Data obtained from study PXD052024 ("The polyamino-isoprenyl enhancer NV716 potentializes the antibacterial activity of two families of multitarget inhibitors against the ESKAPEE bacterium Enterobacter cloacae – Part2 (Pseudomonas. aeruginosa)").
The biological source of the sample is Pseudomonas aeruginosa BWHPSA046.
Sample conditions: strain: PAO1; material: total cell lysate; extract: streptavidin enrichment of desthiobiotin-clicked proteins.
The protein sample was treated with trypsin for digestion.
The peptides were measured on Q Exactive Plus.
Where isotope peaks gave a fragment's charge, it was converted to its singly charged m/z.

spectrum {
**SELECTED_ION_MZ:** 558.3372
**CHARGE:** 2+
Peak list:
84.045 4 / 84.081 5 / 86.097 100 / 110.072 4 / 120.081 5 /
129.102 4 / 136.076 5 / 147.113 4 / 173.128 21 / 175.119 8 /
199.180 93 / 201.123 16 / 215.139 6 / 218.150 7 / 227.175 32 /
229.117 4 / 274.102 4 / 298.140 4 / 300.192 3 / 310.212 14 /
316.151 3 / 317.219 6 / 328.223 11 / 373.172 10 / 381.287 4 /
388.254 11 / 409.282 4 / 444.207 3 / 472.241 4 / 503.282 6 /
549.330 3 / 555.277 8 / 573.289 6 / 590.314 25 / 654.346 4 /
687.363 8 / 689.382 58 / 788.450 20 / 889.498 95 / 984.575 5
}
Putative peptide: LITVVSDAVAK (99%)
Modified residues: none
Formula: C50H90N12O16
Mass error: +0.1 ppm
Intensity explained: 86%
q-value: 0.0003
Neutral mass: 1114.660 Da
Peak assignments: 84.081 is immonium K-17 | 86.097 is immonium L/I | 129.102 is y1-18 | 147.113 is y1 | 199.180 is a2 | 201.123 is y2-17 | 215.139 is int IT | 218.150 is y2 | 227.175 is b2 | 274.102 is int SDA | 300.192 is y3-17 | 310.212 is b3-18 | 317.219 is y3 | 328.223 is b3 | 373.172 is int VSDA | 388.254 is y4 | 409.282 is b4-18 | 503.282 is y5 | 549.330 is parent-18^2 | 573.289 is y6-17 | 590.314 is y6 | 689.382 is y7 | 788.450 is y8 | 889.498 is y9 | 984.575 is y10-18